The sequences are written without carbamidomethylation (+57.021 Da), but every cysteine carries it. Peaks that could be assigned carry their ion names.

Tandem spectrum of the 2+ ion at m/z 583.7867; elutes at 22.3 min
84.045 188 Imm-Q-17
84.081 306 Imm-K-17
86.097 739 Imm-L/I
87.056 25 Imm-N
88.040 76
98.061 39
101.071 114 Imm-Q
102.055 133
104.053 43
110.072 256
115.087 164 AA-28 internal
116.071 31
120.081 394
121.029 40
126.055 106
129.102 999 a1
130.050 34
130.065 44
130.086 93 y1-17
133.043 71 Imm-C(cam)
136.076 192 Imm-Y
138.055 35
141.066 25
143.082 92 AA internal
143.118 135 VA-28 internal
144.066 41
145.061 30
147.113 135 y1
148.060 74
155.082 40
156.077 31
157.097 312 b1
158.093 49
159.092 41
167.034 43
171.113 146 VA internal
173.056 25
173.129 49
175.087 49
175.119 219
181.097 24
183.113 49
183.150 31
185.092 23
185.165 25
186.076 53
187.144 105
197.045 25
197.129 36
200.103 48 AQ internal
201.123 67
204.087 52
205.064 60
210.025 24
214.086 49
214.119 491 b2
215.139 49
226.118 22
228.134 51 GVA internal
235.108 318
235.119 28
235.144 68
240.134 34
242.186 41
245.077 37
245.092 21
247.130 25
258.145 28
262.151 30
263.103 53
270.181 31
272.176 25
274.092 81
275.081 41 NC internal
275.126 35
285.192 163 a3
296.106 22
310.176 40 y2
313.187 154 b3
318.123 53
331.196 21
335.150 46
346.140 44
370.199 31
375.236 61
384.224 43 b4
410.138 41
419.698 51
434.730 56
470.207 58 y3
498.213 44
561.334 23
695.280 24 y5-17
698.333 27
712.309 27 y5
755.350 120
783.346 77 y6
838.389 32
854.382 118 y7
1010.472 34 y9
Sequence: (carb)-IGVAAQNCYK
Probability: 90%
Alternatives: nothing close
PTMs: carbamylation on the N-terminus | Bonds covered: 8 of 9 | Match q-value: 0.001 | Order taken from the database: Q6-N7

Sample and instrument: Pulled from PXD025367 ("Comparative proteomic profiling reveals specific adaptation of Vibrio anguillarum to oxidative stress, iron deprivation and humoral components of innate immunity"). Digest: trypsin. Spectra were recorded on Q Exactive using HCD fragmentation.